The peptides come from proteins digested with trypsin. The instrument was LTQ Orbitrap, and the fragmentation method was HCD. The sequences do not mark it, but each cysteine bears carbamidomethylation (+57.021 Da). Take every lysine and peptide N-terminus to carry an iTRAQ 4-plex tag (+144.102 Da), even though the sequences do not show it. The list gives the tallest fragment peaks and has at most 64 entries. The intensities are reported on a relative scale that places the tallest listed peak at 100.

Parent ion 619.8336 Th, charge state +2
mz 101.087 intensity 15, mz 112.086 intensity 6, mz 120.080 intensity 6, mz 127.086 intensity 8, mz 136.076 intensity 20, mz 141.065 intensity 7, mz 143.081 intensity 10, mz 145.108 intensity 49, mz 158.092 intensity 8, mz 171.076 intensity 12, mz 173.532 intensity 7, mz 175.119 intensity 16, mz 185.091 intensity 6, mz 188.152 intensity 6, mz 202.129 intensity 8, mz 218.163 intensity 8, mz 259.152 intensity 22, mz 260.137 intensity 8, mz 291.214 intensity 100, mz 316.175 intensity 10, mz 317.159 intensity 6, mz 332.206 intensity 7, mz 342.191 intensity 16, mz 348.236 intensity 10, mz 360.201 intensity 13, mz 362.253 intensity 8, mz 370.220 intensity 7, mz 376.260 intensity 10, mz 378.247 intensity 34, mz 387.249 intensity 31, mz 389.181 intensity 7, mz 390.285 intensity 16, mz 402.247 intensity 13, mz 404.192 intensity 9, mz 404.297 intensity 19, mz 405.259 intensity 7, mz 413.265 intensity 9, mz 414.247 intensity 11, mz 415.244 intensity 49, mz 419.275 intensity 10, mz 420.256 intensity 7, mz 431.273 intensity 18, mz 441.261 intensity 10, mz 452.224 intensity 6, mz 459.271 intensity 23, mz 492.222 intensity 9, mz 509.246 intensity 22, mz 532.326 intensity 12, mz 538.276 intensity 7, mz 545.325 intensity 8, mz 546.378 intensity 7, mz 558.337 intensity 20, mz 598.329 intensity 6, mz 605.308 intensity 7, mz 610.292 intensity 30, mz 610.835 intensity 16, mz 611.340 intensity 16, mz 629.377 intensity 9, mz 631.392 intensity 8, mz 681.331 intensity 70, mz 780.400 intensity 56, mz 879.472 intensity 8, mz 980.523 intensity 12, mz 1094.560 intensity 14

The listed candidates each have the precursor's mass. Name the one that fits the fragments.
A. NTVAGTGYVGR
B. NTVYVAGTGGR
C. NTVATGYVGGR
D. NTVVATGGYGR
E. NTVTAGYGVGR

D
Per candidate, the matched b and y ions number 7 for A, 7 for B, 7 for C, 13 for D and 7 for E.

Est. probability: 99%
Ions assigned: 112.086 = imm(R-NH3) | 136.076 = imm(Y) | 145.108 = tag ion | 158.092 = y1-NH3 | 175.119 = y1 | 259.152 = b1 | 332.206 = a2 | 342.191 = b2-H2O | 360.201 = b2 | 431.273 = a3 | 441.261 = b3-H2O | 452.224 = y4 | 459.271 = b3 | 492.222 = y5-NH3 | 509.246 = y5 | 558.337 = b4 | 610.292 = y6 | 610.835 = parent-H2O++ | 611.340 = parent-H2O++ M+1 | 629.377 = b5 | 681.331 = y7 | 780.400 = y8 | 879.472 = y9 | 980.523 = y10